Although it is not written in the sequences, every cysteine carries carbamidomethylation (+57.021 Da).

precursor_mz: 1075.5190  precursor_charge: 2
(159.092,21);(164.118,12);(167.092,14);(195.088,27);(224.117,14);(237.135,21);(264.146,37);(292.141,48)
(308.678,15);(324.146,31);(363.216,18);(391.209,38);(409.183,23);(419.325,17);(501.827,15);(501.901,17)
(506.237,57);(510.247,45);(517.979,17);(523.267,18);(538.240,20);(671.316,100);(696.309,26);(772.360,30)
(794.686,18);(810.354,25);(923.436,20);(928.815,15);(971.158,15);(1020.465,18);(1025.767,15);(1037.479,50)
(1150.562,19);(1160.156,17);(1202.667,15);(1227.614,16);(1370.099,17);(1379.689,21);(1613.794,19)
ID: VDWHGTNINIIDTPGHVDF, 90%
Mods: none
Chemical formula: C97H140N26O30
Theoretical neutral mass: 2149.0229 Da
Precursor error: +0.3 ppm
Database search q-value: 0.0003
Protein match: Elongation factor G, mitochondrial (gfm-1, Q9XV52)
Protein positions: 107-125
Measured neutral mass: 2149.023 Da
Order taken from the database: V1-H4, G5-T6, I11-D12, P14-F19
Identified fragments: immonium W = 159.092, internal-PGH = 292.141, internal-PGHV = 391.209, internal-GHVD = 409.183, internal-PGHVD = 506.237, a4 = 510.247, b4 = 538.240, y6 = 671.316, b6 = 696.309, y7 = 772.360, b7 = 810.354, b8 = 923.436, b9 = 1037.479, b10 = 1150.562

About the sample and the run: Material from Caenorhabditis elegans was analysed. Conditions of this sample: strain: syp-4::ha(ie29); gfp::cosa-1(meIs8); genotype: HA-tagged SYP-4, GFP-tagged COSA-1; material: meiotic nuclei from germline; time: young adult (48 hours after L1); medium: peptone-enriched nematode growth medium with E. coli OP50; treatment: bait: anti-HA antibody (SYP-4::HA); extract: anti-HA immunoprecipitation, in-gel digestion. Digestion: chymotrypsin.